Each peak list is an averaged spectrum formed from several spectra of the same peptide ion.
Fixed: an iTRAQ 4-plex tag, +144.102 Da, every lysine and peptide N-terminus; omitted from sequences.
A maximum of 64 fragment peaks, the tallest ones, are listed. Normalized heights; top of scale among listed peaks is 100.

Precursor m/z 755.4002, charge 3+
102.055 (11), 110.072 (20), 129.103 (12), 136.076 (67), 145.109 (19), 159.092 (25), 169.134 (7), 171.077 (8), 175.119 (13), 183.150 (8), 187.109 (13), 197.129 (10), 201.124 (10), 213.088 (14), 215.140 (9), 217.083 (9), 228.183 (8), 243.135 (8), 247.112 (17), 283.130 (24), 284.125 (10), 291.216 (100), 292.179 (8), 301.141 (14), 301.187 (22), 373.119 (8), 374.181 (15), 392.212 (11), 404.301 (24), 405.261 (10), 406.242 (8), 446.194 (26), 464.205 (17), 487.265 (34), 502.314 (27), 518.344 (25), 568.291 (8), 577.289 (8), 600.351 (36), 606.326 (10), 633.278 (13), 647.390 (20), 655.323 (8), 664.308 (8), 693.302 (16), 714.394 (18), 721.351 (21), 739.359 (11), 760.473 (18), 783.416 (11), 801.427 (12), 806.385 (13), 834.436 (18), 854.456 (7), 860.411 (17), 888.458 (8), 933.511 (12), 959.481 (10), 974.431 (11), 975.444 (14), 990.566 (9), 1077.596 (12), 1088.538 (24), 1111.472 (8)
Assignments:
291.216  y1
404.301  y2
518.344  y3
647.390  y4
760.473  y5
990.566  y7
1077.596  y8
374.181  b2
487.265  b3
600.351  b4
714.394  b5
801.427  b6
1088.538  b9
783.416  b6-H2O
854.456  b7-H2O
102.055  imm. E
145.109  cleaved tag
Suggested sequence: NDLINSATDVSTELENLK, probability 0.99
Modified residues: only the fixed ones; Chemical formula: C90[13C]6H162N24[15N]2O36; Backbone bonds with an ion: 13 of 17; Residues whose order the peaks leave open: N1-D2, A7-D9, T12-E13

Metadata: The sample analysed here came from Plasmodium falciparum. Which fragmentation method? HCD.